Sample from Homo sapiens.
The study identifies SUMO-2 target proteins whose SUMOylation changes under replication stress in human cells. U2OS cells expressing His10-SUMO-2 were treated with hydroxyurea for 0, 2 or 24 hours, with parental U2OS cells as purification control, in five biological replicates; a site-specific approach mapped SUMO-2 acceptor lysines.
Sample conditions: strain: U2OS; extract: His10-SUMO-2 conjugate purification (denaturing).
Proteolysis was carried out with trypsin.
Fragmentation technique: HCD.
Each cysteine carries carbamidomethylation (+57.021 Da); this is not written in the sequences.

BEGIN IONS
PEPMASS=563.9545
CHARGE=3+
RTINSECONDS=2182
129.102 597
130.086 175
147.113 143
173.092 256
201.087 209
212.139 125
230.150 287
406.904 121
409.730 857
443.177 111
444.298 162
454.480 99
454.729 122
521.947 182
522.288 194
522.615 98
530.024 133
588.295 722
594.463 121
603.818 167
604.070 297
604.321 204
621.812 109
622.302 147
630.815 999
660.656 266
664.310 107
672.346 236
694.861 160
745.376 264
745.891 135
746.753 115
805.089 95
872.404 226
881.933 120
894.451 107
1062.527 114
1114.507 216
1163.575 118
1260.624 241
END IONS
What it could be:
  AETKPTEDLRSWEK, probability 99%
Mods: none
Chemical formula: C73H116N20O26
Monoisotopic mass: 1688.8370 Da
Precursor error: +2.8 ppm
Bond coverage: 7 of 13
Protein: Protein naked cuticle homolog 1 (NKD1, Q969G9)
Protein positions: 212-225
Organism: Homo sapiens
Neutral mass: 1688.842 Da
Ion assignments: {"y1-H2O": 129.10, "y1-NH3": 130.09, "y1": 147.11, "a2": 173.09, "b2": 201.09, "internal TK-H2O": 212.14, "internal TK": 230.15, "y6++": 409.73, "internal PTED": 443.18, "y10-H2O++": 621.81, "y10-NH3++": 622.30, "y10++": 630.82, "y11++": 694.86, "b8": 872.40, "y8": 1062.53, "y9": 1163.58, "y10": 1260.62}